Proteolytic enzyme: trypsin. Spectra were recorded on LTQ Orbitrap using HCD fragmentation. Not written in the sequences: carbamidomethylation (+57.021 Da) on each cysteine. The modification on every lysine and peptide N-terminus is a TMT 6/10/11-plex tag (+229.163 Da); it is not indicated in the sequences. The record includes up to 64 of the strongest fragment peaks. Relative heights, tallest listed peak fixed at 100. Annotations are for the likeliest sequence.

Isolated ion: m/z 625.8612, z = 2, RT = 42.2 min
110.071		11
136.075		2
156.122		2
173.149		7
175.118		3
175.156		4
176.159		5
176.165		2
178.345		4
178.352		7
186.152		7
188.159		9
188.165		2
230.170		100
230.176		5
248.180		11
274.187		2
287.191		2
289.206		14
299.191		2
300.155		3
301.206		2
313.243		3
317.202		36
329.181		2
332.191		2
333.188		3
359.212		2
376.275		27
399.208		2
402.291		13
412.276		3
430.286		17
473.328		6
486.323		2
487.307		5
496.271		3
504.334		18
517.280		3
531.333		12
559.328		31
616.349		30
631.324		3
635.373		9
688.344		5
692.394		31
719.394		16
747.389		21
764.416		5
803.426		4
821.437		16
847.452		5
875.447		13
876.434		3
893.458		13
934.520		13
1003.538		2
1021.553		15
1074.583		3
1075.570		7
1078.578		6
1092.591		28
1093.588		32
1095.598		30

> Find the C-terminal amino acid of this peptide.
Lysine (K).

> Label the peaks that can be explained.
y1+ +K (376.275) | y2+ +Q (504.334) | y3+ +M (635.373) | y4+ +G (692.394) | y5+ +E (821.437) | y6+ +L (934.520) | b1+ +S (317.202) | b2+ +L (430.286) | b3+ +E (559.328) | b4+ +G (616.349) | b5+ +M (747.389) | b6+ +Q (875.447) | y2-H2O+ (486.323) | y2-NH3+ (487.307) | y5-H2O+ (803.426) | b2-H2O+ (412.276) | a1+ (289.206) | a2+ (402.291) | a3+ (531.333) | a5+ (719.394) | a6+ (847.452) | internal-LEG (300.155) | tag ion (230.170)

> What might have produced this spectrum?
1. SLEGMQK: 99%

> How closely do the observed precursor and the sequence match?
The theoretical value, m/z 625.8626, yields a relative error of -2.2 ppm.

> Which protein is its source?
Anaphase-promoting complex subunit 7 (ANAPC7, Q9UJX3, Homo sapiens), residues 511 to 517; the same sequence is also encoded elsewhere (other genes: 1).